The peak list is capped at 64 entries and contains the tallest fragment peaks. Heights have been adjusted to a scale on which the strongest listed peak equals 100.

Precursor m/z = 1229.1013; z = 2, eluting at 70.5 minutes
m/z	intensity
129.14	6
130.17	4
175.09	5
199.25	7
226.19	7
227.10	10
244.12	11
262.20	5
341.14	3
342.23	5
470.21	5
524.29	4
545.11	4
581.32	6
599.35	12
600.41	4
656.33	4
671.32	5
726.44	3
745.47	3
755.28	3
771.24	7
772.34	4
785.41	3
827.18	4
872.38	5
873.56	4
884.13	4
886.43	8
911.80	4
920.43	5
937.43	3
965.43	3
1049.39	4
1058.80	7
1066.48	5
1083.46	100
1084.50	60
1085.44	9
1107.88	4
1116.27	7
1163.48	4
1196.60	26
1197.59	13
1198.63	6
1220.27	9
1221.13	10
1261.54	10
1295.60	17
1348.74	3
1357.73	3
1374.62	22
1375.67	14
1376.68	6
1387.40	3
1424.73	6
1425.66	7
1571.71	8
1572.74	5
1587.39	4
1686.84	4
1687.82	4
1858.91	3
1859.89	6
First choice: IIDKEGDDFEVIPNSNFYVSR (confidence 99%)
Formula: C110H165N27O37
Monoisotopic mass: 2456.1860 Da
Share of listed intensity explained: 75%
Bond coverage: 17 of 20
Fragment assignments:
129.14	6	?
130.17	4	?
175.09	5	y1+
199.25	7	a2+
226.19	7	?
227.10	10	b2+
244.12	11	y2-H2O+
262.20	5	y2+
341.14	3	?
342.23	5	b3+
470.21	5	b4+
524.29	4	y4+
545.11	4	?
581.32	6	b5-H2O+
599.35	12	b5+
600.41	4	b5+ isotope
656.33	4	b6+
671.32	5	y5+
726.44	3	?
745.47	3	?
755.28	3	?
771.24	7	b7+
772.34	4	?
785.41	3	y6+
827.18	4	?
872.38	5	y7+
873.56	4	?
884.13	4	?
886.43	8	b8+
911.80	4	?
920.43	5	?
937.43	3	?
965.43	3	?
1049.39	4	?
1058.80	7	?
1066.48	5	y9-NH3+
1083.46	100	y9+
1084.50	60	y9+ isotope
1085.44	9	?
1107.88	4	?
1116.27	7	?
1163.48	4	y20-H2O++
1196.60	26	y10+
1197.59	13	y10+ isotope
1198.63	6	?
1220.27	9	precursor-H2O++
1221.13	10	?
1261.54	10	b11+
1295.60	17	y11+
1348.74	3	?
1357.73	3	b12-NH3+
1374.62	22	b12+
1375.67	14	b12+ isotope
1376.68	6	?
1387.40	3	?
1424.73	6	y12+
1425.66	7	?
1571.71	8	y13+
1572.74	5	y13+ isotope
1587.39	4	?
1686.84	4	y14+
1687.82	4	y14+ isotope
1858.91	3	y16+
1859.89	6	?

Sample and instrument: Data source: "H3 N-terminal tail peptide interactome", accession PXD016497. organism=Xenopus laevis. Experimental condition: material: egg extract; extract: biotinylated H3.3 N-terminal tail peptide pull-down, streptavidin beads. Enzyme used for proteolysis: trypsin. Acquisition: HCD on Orbitrap Fusion. Fragment tolerance: 0.5 m/z.